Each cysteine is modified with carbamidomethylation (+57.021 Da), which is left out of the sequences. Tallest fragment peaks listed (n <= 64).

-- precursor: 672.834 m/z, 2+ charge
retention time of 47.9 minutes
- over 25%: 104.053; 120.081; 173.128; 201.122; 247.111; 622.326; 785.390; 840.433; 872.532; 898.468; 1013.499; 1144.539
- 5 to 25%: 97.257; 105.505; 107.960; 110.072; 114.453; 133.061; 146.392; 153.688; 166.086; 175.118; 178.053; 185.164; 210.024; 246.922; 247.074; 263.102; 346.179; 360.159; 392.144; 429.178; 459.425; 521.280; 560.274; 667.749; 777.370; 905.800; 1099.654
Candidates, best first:
- SLMDLYTFAQR, almost certain
Monoisotopic mass: 1343.6544 Da | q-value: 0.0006 | Residues whose order the peaks leave open: S1-L2, F8-Q10
Fragment matches:
m/z 104.05: immonium M
m/z 120.08: immonium F
m/z 173.13: a2
m/z 175.12: y1
m/z 201.12: b2
m/z 247.07: internal MD
m/z 360.16: internal LMD
m/z 429.18: b4-18
m/z 521.28: y4
m/z 560.27: b5
m/z 622.33: y5
m/z 785.39: y6
m/z 898.47: y7
m/z 1013.50: y8
m/z 1144.54: y9

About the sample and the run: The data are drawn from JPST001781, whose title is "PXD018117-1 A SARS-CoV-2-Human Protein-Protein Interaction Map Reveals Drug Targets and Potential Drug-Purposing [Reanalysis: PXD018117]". Proteolysis was carried out with trypsin. Run on Q Exactive Plus.